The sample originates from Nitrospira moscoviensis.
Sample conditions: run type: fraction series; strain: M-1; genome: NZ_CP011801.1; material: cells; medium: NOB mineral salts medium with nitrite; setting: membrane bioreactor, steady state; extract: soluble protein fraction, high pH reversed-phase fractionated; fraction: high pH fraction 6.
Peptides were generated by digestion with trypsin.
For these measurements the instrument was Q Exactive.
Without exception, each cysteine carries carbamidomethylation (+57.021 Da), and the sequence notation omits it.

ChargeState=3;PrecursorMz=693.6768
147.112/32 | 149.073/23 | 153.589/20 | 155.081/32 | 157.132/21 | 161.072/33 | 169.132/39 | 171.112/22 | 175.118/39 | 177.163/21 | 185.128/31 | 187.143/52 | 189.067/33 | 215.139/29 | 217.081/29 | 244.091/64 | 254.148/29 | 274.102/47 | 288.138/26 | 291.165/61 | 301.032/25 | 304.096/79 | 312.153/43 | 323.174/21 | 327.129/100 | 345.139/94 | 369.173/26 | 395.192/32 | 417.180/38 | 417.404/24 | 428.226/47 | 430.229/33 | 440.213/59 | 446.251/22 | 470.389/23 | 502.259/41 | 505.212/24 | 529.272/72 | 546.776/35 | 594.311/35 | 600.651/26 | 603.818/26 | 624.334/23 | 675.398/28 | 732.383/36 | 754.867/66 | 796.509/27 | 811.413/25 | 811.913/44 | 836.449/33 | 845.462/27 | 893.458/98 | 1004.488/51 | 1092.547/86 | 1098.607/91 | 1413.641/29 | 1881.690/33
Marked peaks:
- 147.112: y1
- 157.132: int(LA-CO)
- 171.112: int(LG)
- 185.128: int(LA)
- 187.143: int(TI-CO)
- 189.067: int(GM)
- 215.139: int(TI)
- 217.081: int(DT)
- 244.091: b3
- 274.102: int(GDT)
- 291.165: y3
- 304.096: int(GMD)
- 327.129: b4-H2O
- 345.139: b4
- 417.180: int(LGMD)
- 428.226: y4
- 440.213: b5-H2O
- 502.259: y10-H2O(2+)
- 529.272: y5
- 546.776: y11(2+)
- 594.311: y12-H2O(2+)
- 754.867: y15(2+)
- 811.413: y16(2+)
- 811.913: y16(2+) 13C
- 836.449: y8
- 893.458: y9
- 1004.488: y20(2+)
- 1092.547: y11
Proposed sequence: AGDTILGMDLAQGGHLTHGSK
P(correct): 0.99
Modifications: none
Theoretical neutral mass: 2078.0215 Da
Precursor error: -6.2 ppm
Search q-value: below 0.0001
From protein: Serine hydroxymethyltransferase (glyA, A0A0K2G6K8)
Organism: Nitrospira moscoviensis
Measured neutral mass: 2078.009 Da
Order taken from the database: G2-D3, G7-L10, A11-Q12, G14-L16, G19-S20